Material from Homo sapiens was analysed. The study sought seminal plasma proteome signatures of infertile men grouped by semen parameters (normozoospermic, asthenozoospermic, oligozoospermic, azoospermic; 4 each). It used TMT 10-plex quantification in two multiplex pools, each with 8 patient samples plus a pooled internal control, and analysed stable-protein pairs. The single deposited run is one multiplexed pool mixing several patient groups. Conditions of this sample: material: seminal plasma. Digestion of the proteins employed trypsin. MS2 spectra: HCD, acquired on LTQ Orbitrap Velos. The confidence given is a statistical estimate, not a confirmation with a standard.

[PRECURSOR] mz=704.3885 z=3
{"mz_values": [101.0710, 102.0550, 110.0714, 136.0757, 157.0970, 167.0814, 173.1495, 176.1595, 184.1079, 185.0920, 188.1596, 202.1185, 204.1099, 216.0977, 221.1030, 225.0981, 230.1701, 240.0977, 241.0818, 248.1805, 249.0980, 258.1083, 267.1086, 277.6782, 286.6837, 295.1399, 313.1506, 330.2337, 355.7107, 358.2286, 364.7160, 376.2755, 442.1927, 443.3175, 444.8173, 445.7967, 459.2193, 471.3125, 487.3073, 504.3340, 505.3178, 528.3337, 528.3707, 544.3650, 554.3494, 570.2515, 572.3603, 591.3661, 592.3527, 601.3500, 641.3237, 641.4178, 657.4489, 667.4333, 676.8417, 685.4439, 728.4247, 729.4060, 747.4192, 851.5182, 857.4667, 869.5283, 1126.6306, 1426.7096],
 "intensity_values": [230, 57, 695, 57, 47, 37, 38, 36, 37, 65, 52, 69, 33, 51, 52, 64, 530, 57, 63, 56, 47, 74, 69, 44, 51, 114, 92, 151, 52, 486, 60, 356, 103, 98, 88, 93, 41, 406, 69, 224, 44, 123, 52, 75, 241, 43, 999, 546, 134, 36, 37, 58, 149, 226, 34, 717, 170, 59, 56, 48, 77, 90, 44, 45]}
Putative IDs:
1) [+229.1629]-QITIPSQEQEHSQK[+229.1629]	99%
Precursor mass error: +0.6 ppm | Share of listed intensity explained: 84% | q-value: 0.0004 | Protein: Semenogelin-1 (SEMG1, P04279) | Protein positions: 329-342 | Precursor neutral mass: 2110.144 Da
Fragment annotation:
101.07	immonium Q
102.06	immonium E
110.07	immonium H
157.10	int(PS-CO)
167.08	int(PS-H2O)
185.09	int(PS)
216.10	int(SQ)
225.10	int(HS)
230.17	intact tag
240.10	int(QE-H2O)
249.10	int(EH-H2O)
258.11	int(QE)
267.11	int(EH)
295.14	int(PSQ-H2O)
313.15	int(PSQ)
330.23	a1+
355.71	y4-H2O++
358.23	b1+
364.72	y4++
376.28	y1+
442.19	int(PSQE)
443.32	a2+
471.31	b2+
487.31	y2-NH3+
504.33	y2+
544.37	a3+
554.35	b3-H2O+
570.25	int(PSQEQ)
572.36	b3+
591.37	y3+
657.45	a4+
667.43	b4-H2O+
685.44	b4+
728.42	y4+
851.52	b6-H2O+
857.47	y5+
869.53	b6+
1126.63	b8+
1426.71	y10+